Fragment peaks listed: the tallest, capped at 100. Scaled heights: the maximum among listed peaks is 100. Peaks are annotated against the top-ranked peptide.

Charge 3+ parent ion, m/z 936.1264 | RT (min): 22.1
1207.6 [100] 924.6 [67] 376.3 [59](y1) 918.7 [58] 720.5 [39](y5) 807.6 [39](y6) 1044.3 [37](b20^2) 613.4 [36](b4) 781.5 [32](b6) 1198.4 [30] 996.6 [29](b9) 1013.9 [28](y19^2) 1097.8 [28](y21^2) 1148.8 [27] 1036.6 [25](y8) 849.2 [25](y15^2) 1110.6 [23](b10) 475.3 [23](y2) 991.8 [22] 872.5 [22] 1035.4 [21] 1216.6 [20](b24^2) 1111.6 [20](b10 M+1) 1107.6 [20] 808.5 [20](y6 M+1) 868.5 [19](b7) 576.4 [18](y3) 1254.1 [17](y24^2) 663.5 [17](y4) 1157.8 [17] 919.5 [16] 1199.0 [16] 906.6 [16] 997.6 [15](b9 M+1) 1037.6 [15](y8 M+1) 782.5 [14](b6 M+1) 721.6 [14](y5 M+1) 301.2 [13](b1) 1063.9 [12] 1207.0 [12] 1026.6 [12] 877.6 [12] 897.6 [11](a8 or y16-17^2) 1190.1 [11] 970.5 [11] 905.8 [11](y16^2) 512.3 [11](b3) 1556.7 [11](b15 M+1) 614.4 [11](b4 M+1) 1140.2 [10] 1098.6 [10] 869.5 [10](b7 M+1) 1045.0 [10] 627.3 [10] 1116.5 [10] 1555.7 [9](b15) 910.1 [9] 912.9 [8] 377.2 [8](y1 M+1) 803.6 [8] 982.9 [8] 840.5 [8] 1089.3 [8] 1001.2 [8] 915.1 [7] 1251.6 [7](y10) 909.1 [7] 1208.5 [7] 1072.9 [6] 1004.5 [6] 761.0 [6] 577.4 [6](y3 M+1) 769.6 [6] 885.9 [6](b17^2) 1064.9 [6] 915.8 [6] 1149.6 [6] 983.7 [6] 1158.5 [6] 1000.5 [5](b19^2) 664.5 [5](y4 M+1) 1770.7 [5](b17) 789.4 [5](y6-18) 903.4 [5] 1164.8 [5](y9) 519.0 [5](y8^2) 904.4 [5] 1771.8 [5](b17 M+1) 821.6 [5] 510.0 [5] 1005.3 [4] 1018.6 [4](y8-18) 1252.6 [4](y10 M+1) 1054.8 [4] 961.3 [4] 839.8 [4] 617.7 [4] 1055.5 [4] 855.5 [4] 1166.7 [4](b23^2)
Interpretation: (+229.16)-APNTPASGANGD(-18.01)GSM(+15.99)SQTQSGSTVK(+229.16)
Chance of being right: 0.50
Not ruled out: (+229.16)-APNTPASGANGDGS(-18.01)M(+15.99)SQTQSGSTVK(+229.16) (0.30); (+229.16)-APNTPASGANGDGSM(+15.99)S(-18.01)QTQSGSTVK(+229.16) (0.05); anything else (0.15)
Positional isomers that this scan does not fully resolve.
Protein's organism: Achromobacter lyticus
Measured neutral mass: 2805.357 Da

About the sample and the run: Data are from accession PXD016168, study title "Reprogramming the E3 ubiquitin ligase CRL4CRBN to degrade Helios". Taxon: Homo sapiens. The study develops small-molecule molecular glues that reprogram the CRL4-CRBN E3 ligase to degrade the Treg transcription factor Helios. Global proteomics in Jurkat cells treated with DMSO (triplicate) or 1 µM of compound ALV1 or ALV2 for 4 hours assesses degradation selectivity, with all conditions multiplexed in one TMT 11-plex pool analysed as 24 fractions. Sample details: run type: fraction series; strain: Jurkat; material: cells; health: T-cell acute lymphoblastic leukemia cell line; time: 4 hours; tmt channels: vehicle (DMSO) x3, ALV1 1 µM, ALV2 1 µM; fraction: 9. The protease used was trypsin. Run on Orbitrap Fusion Lumos, fragmented with CID. Fragment m/z values are accurate only to about 0.5.